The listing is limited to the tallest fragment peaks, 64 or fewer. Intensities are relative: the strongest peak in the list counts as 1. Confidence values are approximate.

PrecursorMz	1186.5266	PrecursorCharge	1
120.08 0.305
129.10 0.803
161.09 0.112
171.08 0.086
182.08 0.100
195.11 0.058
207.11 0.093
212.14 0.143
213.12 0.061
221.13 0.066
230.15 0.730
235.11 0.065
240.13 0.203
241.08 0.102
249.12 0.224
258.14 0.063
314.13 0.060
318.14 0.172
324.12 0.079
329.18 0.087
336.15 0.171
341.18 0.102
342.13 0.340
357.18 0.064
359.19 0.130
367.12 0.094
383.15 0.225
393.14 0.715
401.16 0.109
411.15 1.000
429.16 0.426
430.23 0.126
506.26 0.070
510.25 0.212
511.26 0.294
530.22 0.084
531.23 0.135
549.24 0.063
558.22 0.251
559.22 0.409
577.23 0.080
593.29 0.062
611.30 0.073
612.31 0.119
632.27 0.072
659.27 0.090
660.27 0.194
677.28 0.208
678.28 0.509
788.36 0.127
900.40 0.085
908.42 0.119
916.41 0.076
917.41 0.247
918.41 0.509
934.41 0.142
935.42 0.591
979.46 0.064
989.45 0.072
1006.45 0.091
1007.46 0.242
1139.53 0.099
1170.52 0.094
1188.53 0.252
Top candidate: (-17.03)-QETSFTKEAY, 99%
Modified residues: cyclisation to pyroglutamate on the N-terminus | Theoretical neutral mass: 1185.5190 Da | Intensity explained: 20% | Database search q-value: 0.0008 | Measured neutral mass: 1185.519 Da | Order taken from the database: Q1-E2, K7-E8
Annotated peaks: [(429.16, "b4"), (342.13, "b3"), (120.08, "imm. F"), (558.22, "b5-H2O"), (510.25, "y4"), (677.28, "b6"), (934.41, "b8"), (401.16, "a4"), (241.08, "b2"), (182.08, "y1"), (659.27, "b6-H2O"), (916.41, "b8-H2O"), (611.30, "y5"), (235.11, "y2-H2O"), (593.29, "y5-H2O"), (314.13, "a3")]

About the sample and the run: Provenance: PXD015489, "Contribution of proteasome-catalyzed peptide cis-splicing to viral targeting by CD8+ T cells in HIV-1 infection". The sample was prepared from Homo sapiens. Cells lysed, HLA-I complexes immunoprecipitated with W6/32, peptides acid-eluted, RP-HPLC fractionated (odd/even pools without beta2-microglobulin), label-free LC-MS/MS on Orbitrap Fusion Lumos with de novo sequencing. Recorded for this sample: strain: C8166; material: T cell line cells; treatment: uninfected; extract: HLA class I-bound peptides (W6/32 immunoprecipitation). These peptides were analyzed without prior protease digestion. Mass spectrometer: Orbitrap Fusion Lumos.